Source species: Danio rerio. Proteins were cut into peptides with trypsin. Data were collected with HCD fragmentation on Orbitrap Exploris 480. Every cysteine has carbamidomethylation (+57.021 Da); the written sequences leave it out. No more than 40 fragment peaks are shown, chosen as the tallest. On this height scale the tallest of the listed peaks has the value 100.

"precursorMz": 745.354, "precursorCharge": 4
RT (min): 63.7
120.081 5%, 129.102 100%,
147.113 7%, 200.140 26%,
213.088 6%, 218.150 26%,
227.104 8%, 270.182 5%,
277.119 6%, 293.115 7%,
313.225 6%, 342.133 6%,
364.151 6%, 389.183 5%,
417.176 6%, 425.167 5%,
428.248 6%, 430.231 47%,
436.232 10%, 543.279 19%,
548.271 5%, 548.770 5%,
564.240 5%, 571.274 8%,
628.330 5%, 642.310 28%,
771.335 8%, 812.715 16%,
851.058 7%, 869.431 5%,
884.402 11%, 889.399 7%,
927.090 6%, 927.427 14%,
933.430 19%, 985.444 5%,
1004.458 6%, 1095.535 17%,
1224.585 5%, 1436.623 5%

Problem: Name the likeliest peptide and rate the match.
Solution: AKIDDPEDTKPEDWDKPENIPDPDAK (99%)

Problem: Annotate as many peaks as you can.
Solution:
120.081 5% unknown, 129.102 100% y1-18,
147.113 7% y1, 200.140 26% b2,
213.088 6% int DP, 218.150 26% y2,
227.104 8% int PE, 270.182 5% unknown,
277.119 6% unknown, 293.115 7% unknown,
313.225 6% b3, 342.133 6% int DPE,
364.151 6% unknown, 389.183 5% unknown,
417.176 6% unknown, 425.167 5% int PDPD,
428.248 6% b4, 430.231 47% y4,
436.232 10% unknown, 543.279 19% b5,
548.271 5% y10^2, 548.770 5% y10^2+i,
564.240 5% unknown, 571.274 8% int PEDTK,
628.330 5% unknown, 642.310 28% y6,
771.335 8% int PEDWDK, 812.715 16% y21^3,
851.058 7% y22^3, 869.431 5% y8,
884.402 11% b8, 889.399 7% y23^3,
927.090 6% y24^3, 927.427 14% y24^3+i,
933.430 19% y16^2, 985.444 5% b9,
1004.458 6% unknown, 1095.535 17% y10,
1224.585 5% unknown, 1436.623 5% unknown

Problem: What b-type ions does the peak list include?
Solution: b2, b3, b4, b5, b8 and b9.

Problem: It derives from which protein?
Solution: Calreticulin (calr3a, Q6PE26), residues 223 to 248.